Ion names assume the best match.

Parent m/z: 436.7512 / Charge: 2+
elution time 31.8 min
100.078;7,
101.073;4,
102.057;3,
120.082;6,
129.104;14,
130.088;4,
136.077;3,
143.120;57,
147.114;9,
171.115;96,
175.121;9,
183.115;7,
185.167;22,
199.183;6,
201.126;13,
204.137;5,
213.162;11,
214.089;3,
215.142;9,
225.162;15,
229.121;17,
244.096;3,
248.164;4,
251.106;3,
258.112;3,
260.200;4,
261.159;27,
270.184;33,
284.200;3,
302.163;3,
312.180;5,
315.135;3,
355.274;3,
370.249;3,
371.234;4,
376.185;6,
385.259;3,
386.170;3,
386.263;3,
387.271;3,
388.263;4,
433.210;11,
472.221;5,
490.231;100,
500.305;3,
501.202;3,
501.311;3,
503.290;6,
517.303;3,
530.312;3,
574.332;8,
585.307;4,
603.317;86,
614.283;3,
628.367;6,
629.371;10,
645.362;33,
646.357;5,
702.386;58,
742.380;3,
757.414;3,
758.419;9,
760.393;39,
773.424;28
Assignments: y1-H2O 129.104, y1-NH3 130.088, a2 143.120, y1 147.114, b2 171.115, int VL-CO 185.167, y2 204.137, int VL 213.162, y3 261.159, b3 270.184, int AVL 284.200, y7++ 302.163, y4 376.185, y5 433.210, y6-H2O 472.221, y6 490.231, y7-H2O 585.307, y7 603.317, y8 702.386, y9 773.424
Possible identities:
1. VAVLGGDGGK	0.99
Mods: none
Elemental formula: C37H65N11O13
Calculated monoisotopic mass: 871.4763 Da
Precursor error: +13.2 ppm
Neutral mass: 871.488 Da
Order taken from the database: none
Probable co-eluting peptide: IDAADQLK (2+), giving b2 229.121, y2 260.200, y3 388.263, y4 503.290, b6 614.283, y6 645.362, y7 760.393

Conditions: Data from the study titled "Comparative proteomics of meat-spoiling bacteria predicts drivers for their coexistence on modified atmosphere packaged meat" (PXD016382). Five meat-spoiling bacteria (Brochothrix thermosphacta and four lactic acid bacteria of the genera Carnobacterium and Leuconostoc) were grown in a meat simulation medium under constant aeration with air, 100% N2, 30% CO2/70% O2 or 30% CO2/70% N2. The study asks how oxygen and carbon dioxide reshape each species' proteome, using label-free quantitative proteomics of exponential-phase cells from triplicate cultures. Conditions of this sample: material: bacterial cells; medium: meat simulation medium; time: exponential growth phase. Digested with trypsin. The fragmentation method was HCD, and the measurements were made on Q Exactive HF-X.